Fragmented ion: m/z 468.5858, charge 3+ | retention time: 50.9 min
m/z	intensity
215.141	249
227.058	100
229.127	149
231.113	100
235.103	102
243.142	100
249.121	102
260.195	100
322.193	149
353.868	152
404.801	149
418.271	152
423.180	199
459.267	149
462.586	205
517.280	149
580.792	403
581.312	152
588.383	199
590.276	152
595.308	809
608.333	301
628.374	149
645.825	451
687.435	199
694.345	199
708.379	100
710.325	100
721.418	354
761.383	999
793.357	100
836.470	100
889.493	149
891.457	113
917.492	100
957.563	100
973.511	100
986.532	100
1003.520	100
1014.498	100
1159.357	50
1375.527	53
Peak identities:
- y4, 517.280
- y6, 761.383
- y7, 889.493
- y8, 1003.520
- y9^2, 595.308
- y10^2, 645.825
- b2, 215.141
- parent-H2O^3, 462.586
Proposed sequence: LTWNKPFDQVR
Confidence: 99%
Molecular formula: C65H98N18O17; Theoretical neutral mass: 1402.7357 Da; Mass error: -0.1 ppm; Share of listed intensity explained: 39%; Residues the ladder does not order: P6-F7, D8-R11

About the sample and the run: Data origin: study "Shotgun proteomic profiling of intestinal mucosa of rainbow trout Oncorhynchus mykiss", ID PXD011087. The sample was sourced from Oncorhynchus mykiss. The sample: material: posterior intestinal mucosa; treatment: mock exposure (sterile tryptic soya broth); time: 3 days post exposure; extract: FASP tryptic digest. enzyme=trypsin. Spectra were acquired on TripleTOF 5600.